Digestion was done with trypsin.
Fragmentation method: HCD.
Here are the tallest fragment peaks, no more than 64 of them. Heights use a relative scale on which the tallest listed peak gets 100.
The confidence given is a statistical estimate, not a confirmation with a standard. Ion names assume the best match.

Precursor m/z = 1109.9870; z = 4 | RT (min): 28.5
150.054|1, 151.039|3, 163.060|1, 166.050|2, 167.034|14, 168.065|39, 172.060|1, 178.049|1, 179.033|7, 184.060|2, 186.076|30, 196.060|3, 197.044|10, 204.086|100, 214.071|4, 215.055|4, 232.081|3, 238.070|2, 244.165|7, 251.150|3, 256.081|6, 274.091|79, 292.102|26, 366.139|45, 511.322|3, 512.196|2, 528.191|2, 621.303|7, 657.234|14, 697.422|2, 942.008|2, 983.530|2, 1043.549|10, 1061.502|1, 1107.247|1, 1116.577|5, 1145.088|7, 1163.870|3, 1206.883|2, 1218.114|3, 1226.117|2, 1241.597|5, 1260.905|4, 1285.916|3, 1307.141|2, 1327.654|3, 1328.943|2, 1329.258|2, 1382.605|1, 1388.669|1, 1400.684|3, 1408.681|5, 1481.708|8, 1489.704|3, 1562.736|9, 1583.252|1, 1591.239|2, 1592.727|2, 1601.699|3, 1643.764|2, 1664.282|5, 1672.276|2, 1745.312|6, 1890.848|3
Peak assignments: 244.165 [y2+ +PK], 511.322 [y5+ +GPL], 697.422 [y7+ +SV], 251.150 [b2+ +LH], 168.065 [HexNAc-2H2O oxonium], 186.076 [HexNAc-H2O oxonium], 204.086 [HexNAc oxonium], 274.091 [NeuAc-H2O oxonium], 292.102 [NeuAc oxonium], 366.139 [HexHexNAc oxonium], 512.196 [HexHexNAcFuc oxonium], 528.191 [Hex2HexNAc oxonium], 657.234 [HexHexNAcNeuAc oxonium], 942.008 [Y0++], 1043.549 [Y1++], 1116.577 [Y1+Fuc++], 1145.088 [Y2++], 1218.114 [Y2+Fuc++], 1226.117 [Y3++], 1307.141 [Y4++]
Rank 1: LHINHNN[Glycan:HexNAc5Hex5Fuc1NeuAc2]LTESVGPLPK
Confidence: good, 90%
Other candidates: none found
Elemental formula: C181H294N32O95
Calculated monoisotopic mass: 4435.9158 Da
Cleavages seen: 4 of 16
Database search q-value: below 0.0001
Measured neutral mass: 4435.919 Da